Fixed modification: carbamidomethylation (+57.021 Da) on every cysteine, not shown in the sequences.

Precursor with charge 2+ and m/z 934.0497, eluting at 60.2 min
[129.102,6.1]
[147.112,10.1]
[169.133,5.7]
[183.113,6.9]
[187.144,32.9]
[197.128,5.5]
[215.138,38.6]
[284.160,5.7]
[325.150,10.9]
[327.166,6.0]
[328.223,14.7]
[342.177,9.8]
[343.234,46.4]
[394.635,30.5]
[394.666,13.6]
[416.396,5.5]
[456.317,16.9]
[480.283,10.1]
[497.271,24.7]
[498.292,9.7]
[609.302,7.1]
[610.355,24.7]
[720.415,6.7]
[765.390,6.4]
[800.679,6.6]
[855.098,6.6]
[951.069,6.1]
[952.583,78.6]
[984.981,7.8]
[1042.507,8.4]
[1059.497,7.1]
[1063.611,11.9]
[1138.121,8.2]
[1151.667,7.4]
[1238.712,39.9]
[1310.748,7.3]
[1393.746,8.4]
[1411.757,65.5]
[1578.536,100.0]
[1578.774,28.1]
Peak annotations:
m/z 147.112: y1 +K
m/z 343.234: y3 +PV
m/z 456.317: y4 +I
m/z 952.583: y9
m/z 1151.667: y11 +AQ
m/z 1238.712: y12 +S
m/z 215.138: b2 +TI
m/z 328.223: b3 +L
m/z 1411.757: b14
m/z 129.102: y1-H2O
m/z 1063.611: y10-NH3
m/z 197.128: b2-H2O
m/z 498.292: b5-H2O
m/z 1393.746: b14-H2O
m/z 187.144: a2
m/z 327.166: internal PQT
m/z 497.271: internal PQTAV
m/z 610.355: internal PQTAVI
Top candidate: TILTSISAQPQTAVIPVK
Confidence: strong
Could also be: none
Mods: none
Calculated monoisotopic mass: 1866.0826 Da
Matched intensity: 59%
Bonds covered: 8 of 17
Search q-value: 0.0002
Protein match: Ig-like domain-containing protein (A0A5K4FAN4)
Position in protein: 851-868

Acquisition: The sample was sourced from Schistosoma mansoni. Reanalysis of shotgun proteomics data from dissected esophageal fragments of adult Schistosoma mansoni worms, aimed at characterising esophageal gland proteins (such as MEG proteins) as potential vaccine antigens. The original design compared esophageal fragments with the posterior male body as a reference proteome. Sample conditions: material: esophageal fragment of adult worm; time: adult, 45 days after mouse infection. The proteins had been digested by trypsin. The peptides were measured on Q Exactive HF.